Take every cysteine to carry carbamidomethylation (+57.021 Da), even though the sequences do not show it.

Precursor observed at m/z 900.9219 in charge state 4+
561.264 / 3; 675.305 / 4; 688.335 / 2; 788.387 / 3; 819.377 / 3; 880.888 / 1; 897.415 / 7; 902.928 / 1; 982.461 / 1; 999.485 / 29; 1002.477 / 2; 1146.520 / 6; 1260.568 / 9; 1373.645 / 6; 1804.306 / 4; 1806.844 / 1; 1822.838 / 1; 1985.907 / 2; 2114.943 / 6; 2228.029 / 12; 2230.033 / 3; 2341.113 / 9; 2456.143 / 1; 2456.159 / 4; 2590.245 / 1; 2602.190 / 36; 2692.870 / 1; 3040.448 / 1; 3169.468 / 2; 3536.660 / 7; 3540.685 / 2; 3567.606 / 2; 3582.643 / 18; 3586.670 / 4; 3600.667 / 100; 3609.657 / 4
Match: ADAQQN[Deamidated]KFNKDQQSAFYEILNM[Oxidation]PNLNEEQR
P(correct): 20%
Close rivals: ADAQQNKFN[Deamidated]KDQQSAFYEILNM[Oxidation]PNLNEEQR, 20%; ADAQQ[Deamidated]NKFNKDQQSAFYEILNM[Oxidation]PNLNEEQR, 15%; ADAQ[Deamidated]QNKFNKDQQSAFYEILNM[Oxidation]PNLNEEQR, 15%
Peak identities for the leading candidate: [(561.264, "y4+"), (675.305, "y5+"), (788.387, "y6+"), (902.928, "b16-H2O++"), (982.461, "y8-NH3+"), (999.485, "y8+"), (1146.520, "y9+"), (1260.568, "y10+"), (1373.645, "y11+"), (1822.838, "b16+"), (1985.907, "b17+"), (2114.943, "b18+"), (2228.029, "b19+"), (2341.113, "b20+"), (2602.190, "b22+"), (3040.448, "b26+"), (3169.468, "b27+"), (3600.667, "precursor+")]

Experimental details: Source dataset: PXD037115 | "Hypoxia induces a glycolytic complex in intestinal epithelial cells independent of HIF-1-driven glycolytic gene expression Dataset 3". The sample was obtained from Homo sapiens. The study asks how hypoxia promotes glycolysis beyond HIF-1-driven transcription of glycolytic enzymes. Rate-limiting glycolytic enzymes were immunoprecipitated from Caco-2 intestinal epithelial cells kept in normoxia or hypoxia (1% O2), and their interactomes were analysed by mass spectrometry. The sample: strain: Caco-2; material: cells. Proteolysis: trypsin. Instrument | Q Exactive. Fragment peaks have been charge-reduced to 1+ wherever their charge could be determined.